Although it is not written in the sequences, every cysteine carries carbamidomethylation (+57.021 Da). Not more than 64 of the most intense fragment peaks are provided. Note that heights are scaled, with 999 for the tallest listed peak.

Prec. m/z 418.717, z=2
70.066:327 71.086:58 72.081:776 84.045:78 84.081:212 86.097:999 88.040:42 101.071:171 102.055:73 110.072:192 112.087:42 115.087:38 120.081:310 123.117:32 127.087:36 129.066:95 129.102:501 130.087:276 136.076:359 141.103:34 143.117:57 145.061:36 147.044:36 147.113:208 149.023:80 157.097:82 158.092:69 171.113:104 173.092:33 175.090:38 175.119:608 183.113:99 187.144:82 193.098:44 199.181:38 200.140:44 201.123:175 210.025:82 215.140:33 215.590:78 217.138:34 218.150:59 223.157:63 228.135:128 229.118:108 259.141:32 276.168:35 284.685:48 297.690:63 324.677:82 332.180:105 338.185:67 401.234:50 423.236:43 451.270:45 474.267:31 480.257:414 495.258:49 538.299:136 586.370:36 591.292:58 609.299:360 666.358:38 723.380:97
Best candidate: AGVEGFTR, very high, 99%
PTMs: none
Share of listed intensity explained: 38%
Bonds covered: 6 of 7
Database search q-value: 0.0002
Measured neutral mass: 835.419 Da
Fragment matches: 175.12 = y1 | 276.17 = y2 | 423.24 = y3 | 480.26 = y4 | 609.30 = y5 | 129.07 = b2 | 228.14 = b3 | 158.09 = y1-NH3 | 259.14 = y2-NH3 | 591.29 = y5-H2O | 101.07 = a2 | 200.14 = a3 | 72.08 = imm. V | 84.05 = imm. E-H2O | 102.06 = imm. E | 112.09 = imm. R-NH3 | 120.08 = imm. F
Likely interfering peptide: LGQSLYR (2+), giving 171.11 = b2 | 338.19 = y2 | 451.27 = y3 | 538.30 = y4 | 666.36 = y5 | 723.38 = y6

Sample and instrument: Proteins were cut into peptides with trypsin. These are HCD spectra acquired on Q Exactive HF-X.